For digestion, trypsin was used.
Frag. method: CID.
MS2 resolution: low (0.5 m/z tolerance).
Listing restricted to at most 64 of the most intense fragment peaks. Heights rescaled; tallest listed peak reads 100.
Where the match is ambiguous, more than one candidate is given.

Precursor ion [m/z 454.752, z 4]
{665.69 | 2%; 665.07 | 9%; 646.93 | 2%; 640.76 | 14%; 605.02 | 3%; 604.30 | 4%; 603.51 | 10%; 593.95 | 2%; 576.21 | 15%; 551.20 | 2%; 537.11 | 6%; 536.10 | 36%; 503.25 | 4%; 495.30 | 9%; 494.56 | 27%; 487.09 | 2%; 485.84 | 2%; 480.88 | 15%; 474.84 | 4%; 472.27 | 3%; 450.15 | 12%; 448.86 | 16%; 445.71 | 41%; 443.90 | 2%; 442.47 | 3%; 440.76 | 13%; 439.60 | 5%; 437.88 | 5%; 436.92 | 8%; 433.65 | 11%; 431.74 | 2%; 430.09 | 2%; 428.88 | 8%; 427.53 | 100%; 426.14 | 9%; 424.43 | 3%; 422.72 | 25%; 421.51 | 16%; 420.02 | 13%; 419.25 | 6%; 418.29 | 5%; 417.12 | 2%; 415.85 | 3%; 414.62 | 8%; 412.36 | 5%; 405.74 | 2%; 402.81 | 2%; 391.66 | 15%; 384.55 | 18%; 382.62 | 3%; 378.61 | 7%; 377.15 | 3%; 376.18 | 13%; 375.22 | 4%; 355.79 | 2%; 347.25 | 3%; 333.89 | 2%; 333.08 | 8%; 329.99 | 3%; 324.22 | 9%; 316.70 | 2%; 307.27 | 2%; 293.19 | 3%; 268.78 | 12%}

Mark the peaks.
268.78 -> y_2^2, 333.08 -> y_3^2, 376.18 -> y_1, 377.15 -> y_1 iso1, 414.62 -> y_4^2, 450.15 -> p-H2O^4, 487.09 -> b_2, 494.56 -> b_5^2, 536.10 -> y_2, 537.11 -> y_2 iso1, 576.21 -> b_6^2, 640.76 -> b_7^2, 665.07 -> y_3 or y_7^2

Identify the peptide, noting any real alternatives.
* (tmt)-EQSGK(tmt)YEC(cam)K(tmt) (probable)

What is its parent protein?
Limbic system-associated membrane protein (Lsamp, Q8BLK3), residues 190 to 198.

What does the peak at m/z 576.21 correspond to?
The signal at m/z 576.21 corresponds to b_6^2, namely the first 6 residues (EQSGKY), charge 2+.

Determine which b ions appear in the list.
b2, b5, b6 and b7.

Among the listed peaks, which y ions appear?
y1, y2, y3 and y4.